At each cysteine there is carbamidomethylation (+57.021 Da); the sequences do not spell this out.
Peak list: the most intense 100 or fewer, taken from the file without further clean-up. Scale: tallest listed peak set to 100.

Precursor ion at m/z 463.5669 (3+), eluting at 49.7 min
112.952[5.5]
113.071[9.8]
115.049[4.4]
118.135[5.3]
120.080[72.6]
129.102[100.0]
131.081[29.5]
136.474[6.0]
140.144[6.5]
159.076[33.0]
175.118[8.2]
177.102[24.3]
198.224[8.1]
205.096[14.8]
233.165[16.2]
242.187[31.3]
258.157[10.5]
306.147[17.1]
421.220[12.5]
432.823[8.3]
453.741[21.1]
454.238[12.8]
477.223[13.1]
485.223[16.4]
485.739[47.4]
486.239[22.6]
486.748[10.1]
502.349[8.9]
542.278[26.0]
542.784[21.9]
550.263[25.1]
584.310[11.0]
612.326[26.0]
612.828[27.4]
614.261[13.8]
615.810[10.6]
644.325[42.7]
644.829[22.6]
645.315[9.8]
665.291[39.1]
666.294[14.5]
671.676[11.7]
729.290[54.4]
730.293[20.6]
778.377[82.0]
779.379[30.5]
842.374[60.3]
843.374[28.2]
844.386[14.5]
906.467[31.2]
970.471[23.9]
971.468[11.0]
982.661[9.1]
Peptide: TGFLKIDEYM[Oxidation]R [0.99]
Mods: oxidation on M10; Calculated mass: 1387.6806 Da; Bonds covered: 9 of 10; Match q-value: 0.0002; Order not fixed by the main ion series: Y9-M10
Explained peaks: [(120.080, "F immonium"), (131.081, "a2+"), (159.076, "b2+"), (175.118, "y1+"), (177.102, "internal GF-CO"), (205.096, "internal GF"), (242.187, "internal LK"), (258.157, "y2-CH4SO+"), (306.147, "b3+"), (421.220, "y3-CH4SO+"), (453.741, "y7-CH4SO++"), (477.223, "y7-NH3++"), (485.223, "y3+"), (485.739, "y7++"), (486.239, "y7++ isotope"), (542.278, "y8++"), (542.784, "y8++ isotope"), (550.263, "y4-CH4SO+"), (612.326, "y10-CH4SO++"), (612.828, "y10-CH4SO++ isotope"), (614.261, "y4+"), (615.810, "y9++"), (644.325, "y10++"), (644.829, "y10++ isotope"), (665.291, "y5-CH4SO+"), (666.294, "y5-CH4SO+ isotope"), (729.290, "y5+"), (730.293, "y5+ isotope"), (778.377, "y6-CH4SO+"), (779.379, "y6-CH4SO+ isotope"), (842.374, "y6+"), (843.374, "y6+ isotope"), (906.467, "y7-CH4SO+"), (970.471, "y7+"), (971.468, "y7+ isotope")]

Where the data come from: Organism: Homo sapiens. Recorded for this sample: strain: HAP1; material: cells; genotype: ADO knockout, transfected with JUNB-FLAG plasmid; health: chronic myelogenous leukemia derived cell line; treatment: non-targeting control siRNA; dose: 25 nM siRNA; medium: IMDM; extract: JUNB-FLAG immunoprecipitation (Flag-Trap), Arg-C digest. Fragmentation: HCD; instrument: Orbitrap Eclipse.